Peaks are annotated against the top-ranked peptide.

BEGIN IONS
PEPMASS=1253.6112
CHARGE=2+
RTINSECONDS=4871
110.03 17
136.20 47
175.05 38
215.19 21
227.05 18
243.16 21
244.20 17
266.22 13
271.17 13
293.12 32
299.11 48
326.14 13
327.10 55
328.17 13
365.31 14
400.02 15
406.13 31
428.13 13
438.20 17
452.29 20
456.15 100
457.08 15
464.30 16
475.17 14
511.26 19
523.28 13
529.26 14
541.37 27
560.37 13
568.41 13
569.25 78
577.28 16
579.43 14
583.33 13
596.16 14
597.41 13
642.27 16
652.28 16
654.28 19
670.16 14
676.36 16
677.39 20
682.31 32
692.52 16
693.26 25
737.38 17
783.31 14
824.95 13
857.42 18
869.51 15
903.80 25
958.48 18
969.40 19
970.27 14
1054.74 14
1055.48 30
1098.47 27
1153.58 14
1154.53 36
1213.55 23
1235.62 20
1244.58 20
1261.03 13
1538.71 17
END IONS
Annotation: 579.43: y4, 693.26: y5 +N, 969.40: y7 +YI, 1098.47: y8 +E, 1213.55: y9 +D, 1538.71: y12 +PLD, 327.10: b2 +YY, 456.15: b3 +E, 569.25: b4 +L, 682.31: b5 +L, 783.31: b6 +T, 406.13: y3-NH3, 676.36: y5-NH3, 438.20: b3-H2O, 299.11: a2, 428.13: a3, 654.28: a5, 1244.58: parent-H2O++, 457.08: b3 isotope, 970.27: y7 isotope
Plausible peptides:
* YYELLTGQPLDDEYINRFEK (99%)
Mods: none
Monoisotopic mass: 2505.2064 Da
Explained intensity: 42%
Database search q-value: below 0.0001
Species: Salmonella phage
Measured neutral mass: 2505.208 Da
Residues whose order the peaks leave open: G7-Q8, P9-D11, Y14-I15, R17-K20

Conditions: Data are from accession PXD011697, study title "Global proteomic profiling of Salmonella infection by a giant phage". This sample is of Salmonella phage SPN3US origin. Recorded for this sample: material: cells; medium: M9CA medium with glucose. Digestion of the proteins employed trypsin. Note that the instrument was Orbitrap Fusion Lumos. Fragment masses are of low resolution, good to about 0.5 m/z.